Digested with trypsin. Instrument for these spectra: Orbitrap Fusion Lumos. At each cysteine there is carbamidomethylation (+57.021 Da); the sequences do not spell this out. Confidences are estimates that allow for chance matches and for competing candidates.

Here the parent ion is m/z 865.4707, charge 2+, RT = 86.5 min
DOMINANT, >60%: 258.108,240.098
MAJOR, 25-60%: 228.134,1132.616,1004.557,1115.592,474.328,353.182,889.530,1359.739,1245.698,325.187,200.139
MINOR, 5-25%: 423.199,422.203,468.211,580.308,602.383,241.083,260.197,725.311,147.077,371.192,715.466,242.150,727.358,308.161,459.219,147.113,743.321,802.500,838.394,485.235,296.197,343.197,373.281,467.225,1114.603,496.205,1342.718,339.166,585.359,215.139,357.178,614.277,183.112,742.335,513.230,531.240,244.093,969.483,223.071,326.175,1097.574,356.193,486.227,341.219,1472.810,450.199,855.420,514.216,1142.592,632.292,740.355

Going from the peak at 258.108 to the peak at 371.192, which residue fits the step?
The gap equals 113.084 and corresponds to leucine or isoleucine (L/I), which has a residue mass of 113.084.

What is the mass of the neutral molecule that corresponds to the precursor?
With 1.00728 as the proton mass, (m/z − 1.00728) × 2 = 1728.927 Da.

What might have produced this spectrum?
EQINIQDSSLQTLIK
Estimated confidence: 99%

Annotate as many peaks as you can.
y1 147.11, int IN-CO 200.14, int TL 215.14, int IN 228.13, b2-H2O 240.10, b2-NH3 241.08, int QI 242.15, int QD 244.09, b2 258.11, y2 260.20, int INI 341.22, a3 343.20, b3-H2O 353.18, int QIN 356.19, int IQD 357.18, b3 371.19, y3 373.28, b4-H2O 467.23, b4-NH3 468.21, y4 474.33, b4 485.24, b5-H2O 580.31, y5-NH3 585.36, y5 602.38, y6 715.47, y7 802.50, y8 889.53, y9 1004.56, y10-H2O 1114.60, y10-NH3 1115.59, y10 1132.62, y11 1245.70, y12-NH3 1342.72, y12 1359.74, y13 1472.81